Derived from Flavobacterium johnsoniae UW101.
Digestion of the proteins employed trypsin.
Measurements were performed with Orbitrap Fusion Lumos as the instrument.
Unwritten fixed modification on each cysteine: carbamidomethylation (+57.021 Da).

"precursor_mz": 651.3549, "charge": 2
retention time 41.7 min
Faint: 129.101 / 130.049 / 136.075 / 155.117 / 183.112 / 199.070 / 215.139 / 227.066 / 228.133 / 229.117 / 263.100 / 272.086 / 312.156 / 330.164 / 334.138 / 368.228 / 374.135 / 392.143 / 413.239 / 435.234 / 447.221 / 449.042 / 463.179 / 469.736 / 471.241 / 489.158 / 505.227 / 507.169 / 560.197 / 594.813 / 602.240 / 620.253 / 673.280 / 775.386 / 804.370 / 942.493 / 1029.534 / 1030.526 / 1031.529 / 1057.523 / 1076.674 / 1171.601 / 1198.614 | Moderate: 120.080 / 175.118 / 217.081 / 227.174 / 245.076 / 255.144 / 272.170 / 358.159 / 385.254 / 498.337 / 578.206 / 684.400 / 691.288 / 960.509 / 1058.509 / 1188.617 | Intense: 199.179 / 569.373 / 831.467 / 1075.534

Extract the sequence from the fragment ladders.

The precursor ion at m/z 651.3549 carries charge 2+, so its neutral mass is 1300.695 Da.

For the y series, read from the C-terminus and start from water plus a proton (19.018):
y1 175.118: +156.100 = R
y2 272.170: +97.052 = P
y3 385.254: +113.084 = L/I
y4 498.337: +113.083 = L/I
y5 569.373: +71.036 = A
y6 684.400: +115.027 = D
y7 831.467: +147.067 = F
y8 960.509: +129.042 = E
y9 1075.534: +115.025 = possibly D
y10 1188.617: +113.083 = L/I
Last y ion to whole peptide (MH+): 113.09 = L/I

The b-ion series, read from the N-terminus, with a start of 1.007 (one proton):
b2 227.174: +226.167 = possibly L/I + L/I
b4 471.241: +244.067 = tentatively D + E, order unknown
b ion 804.370: +333.129 = tentatively F + W, or M(+15.99) + W, order unknown

These steps get as far as LL[115.025]EFDALLPR, leaving the gaps open. I and L are not distinguished.

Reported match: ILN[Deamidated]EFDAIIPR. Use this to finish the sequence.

The gap of 115.025 is N[Deamidated], calculated 115.027.
The whole peptide comes to 1300.703 Da, against 1300.695 measured.

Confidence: 99%
Peak assignments: y1 +R 175.12; y2 +P 272.17; y3 +I 385.25; y4 +I 498.34; y5 +A 569.37; y6 +D 684.40; y7 +F 831.47; y8 +E 960.51; y9 +N[Deamidated] 1075.53; y10 +L 1188.62; y10^2 594.81; b2 +IL 227.17; b4 +N[Deamidated]E 471.24; b7 +FDA 804.37; y2-NH3 255.14; y3-NH3 368.23; y8-H2O 942.49; y9-H2O 1057.52; y9-NH3 1058.51; y10-NH3 1171.60; a2 199.18; int N[Deamidated]E-CO 217.08; int N[Deamidated]E-H2O 227.07; int LN[Deamidated] 229.12; int N[Deamidated]E 245.08; int FD 263.10; int FDA 334.14; int LN[Deamidated]E 358.16; int N[Deamidated]EF-H2O 374.14; int N[Deamidated]EF 392.14; int DAII 413.24; int FDAI 447.22; int EFDA 463.18; int LN[Deamidated]EF 505.23; int N[Deamidated]EFD 507.17; F immonium 120.08